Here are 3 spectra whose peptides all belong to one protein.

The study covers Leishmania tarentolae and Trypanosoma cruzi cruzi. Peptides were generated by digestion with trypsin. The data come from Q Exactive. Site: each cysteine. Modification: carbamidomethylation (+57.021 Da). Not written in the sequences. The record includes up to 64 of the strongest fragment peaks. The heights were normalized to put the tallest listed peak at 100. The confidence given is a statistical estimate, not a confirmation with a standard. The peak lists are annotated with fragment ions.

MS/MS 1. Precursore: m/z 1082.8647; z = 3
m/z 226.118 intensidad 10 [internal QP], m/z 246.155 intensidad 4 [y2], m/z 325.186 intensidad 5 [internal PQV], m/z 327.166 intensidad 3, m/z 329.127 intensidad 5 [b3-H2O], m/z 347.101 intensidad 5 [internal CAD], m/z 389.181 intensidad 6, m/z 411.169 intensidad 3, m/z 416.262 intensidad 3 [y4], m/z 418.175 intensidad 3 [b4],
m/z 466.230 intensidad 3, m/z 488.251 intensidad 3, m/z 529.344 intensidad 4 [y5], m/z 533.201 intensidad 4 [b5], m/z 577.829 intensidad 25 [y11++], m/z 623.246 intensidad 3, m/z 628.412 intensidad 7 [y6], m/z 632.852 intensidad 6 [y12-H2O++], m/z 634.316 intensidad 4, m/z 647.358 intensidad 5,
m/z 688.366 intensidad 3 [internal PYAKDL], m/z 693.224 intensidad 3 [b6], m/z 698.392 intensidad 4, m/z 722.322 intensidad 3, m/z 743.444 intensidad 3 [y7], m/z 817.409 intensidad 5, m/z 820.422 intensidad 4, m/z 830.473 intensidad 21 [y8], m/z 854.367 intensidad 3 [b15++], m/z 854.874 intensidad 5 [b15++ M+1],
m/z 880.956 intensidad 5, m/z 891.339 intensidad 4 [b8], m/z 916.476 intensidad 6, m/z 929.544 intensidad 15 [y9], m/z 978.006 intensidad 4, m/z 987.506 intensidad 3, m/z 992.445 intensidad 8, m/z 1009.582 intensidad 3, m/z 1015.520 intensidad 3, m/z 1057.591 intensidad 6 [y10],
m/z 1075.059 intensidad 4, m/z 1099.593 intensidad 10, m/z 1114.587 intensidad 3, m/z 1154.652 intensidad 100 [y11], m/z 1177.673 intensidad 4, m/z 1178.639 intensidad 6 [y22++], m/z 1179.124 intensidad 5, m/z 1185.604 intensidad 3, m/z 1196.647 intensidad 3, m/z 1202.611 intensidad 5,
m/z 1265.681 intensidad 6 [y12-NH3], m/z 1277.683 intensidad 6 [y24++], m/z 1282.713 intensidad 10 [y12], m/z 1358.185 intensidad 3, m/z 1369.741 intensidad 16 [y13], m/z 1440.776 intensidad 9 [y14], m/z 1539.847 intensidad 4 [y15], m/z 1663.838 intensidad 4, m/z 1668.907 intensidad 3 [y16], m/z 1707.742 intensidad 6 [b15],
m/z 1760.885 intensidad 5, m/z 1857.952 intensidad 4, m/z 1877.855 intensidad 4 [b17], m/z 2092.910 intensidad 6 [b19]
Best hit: VSCADCPTPYAKDLEVASQPQVSDVLAVAR
Conf.: 99%

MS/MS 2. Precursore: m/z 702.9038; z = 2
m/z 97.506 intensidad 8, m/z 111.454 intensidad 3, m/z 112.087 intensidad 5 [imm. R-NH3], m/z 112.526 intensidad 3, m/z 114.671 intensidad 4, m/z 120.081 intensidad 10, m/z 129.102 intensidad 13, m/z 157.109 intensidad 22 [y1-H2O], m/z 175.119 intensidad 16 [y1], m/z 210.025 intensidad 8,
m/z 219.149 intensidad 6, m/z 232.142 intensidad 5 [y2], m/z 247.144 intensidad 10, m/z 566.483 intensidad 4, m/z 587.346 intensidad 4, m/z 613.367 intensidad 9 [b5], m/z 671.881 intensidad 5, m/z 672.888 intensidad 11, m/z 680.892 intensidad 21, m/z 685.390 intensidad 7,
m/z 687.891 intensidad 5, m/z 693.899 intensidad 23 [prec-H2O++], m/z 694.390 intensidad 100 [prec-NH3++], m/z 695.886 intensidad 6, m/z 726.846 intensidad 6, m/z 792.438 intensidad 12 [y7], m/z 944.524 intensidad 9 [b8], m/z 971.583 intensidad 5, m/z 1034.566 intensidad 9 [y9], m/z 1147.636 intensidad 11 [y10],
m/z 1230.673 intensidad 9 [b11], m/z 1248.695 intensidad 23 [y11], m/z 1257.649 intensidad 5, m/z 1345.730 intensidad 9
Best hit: RTIIESIMKTGR
Conf.: 99%

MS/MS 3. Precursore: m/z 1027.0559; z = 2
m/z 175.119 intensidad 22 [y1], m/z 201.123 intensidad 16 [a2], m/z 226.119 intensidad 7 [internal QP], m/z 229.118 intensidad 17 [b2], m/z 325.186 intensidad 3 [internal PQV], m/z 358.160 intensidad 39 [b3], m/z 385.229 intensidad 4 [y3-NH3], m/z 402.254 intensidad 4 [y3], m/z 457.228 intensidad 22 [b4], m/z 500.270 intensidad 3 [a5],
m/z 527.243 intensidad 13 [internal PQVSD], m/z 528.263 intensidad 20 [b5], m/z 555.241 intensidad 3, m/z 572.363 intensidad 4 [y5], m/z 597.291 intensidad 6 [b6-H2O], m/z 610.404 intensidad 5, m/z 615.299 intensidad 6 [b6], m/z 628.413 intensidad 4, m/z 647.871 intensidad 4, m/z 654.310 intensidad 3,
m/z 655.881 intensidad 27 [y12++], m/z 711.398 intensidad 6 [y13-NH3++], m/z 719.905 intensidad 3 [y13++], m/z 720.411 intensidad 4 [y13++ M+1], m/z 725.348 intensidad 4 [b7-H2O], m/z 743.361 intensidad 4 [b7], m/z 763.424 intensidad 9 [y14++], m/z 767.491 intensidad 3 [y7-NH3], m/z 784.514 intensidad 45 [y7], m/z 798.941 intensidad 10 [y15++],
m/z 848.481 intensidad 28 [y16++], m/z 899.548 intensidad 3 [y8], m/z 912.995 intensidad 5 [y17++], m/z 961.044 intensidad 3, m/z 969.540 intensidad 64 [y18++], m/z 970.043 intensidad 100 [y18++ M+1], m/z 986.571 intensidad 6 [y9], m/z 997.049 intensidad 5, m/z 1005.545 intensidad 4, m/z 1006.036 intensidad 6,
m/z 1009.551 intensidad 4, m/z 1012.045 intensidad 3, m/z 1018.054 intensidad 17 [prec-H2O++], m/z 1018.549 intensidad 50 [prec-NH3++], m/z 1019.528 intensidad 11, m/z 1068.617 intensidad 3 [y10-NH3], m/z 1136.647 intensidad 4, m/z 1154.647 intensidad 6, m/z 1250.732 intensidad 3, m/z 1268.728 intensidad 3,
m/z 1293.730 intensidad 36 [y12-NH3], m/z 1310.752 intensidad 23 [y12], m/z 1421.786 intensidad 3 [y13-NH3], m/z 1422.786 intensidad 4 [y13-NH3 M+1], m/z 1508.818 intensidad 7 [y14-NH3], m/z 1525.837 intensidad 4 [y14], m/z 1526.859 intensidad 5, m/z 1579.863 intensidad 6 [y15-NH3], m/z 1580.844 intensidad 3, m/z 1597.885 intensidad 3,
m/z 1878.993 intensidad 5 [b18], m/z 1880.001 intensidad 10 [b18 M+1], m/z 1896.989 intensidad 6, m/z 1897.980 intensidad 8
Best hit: DLEVASQPQVSDVLAVARR
Conf.: 99%

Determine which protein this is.
Pyruvate dehydrogenase E1 component subunit beta (C3747_20g79, A0A2V2XA32, Trypanosoma cruzi).

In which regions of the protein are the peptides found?
RTIIESIMKTGR (266-277), VSCADCPTPYAKDLEVASQPQVSDVLAVAR (314-343), DLEVASQPQVSDVLAVARR (326-344).

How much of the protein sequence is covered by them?
Out of 347 residues, 43; that is 12%.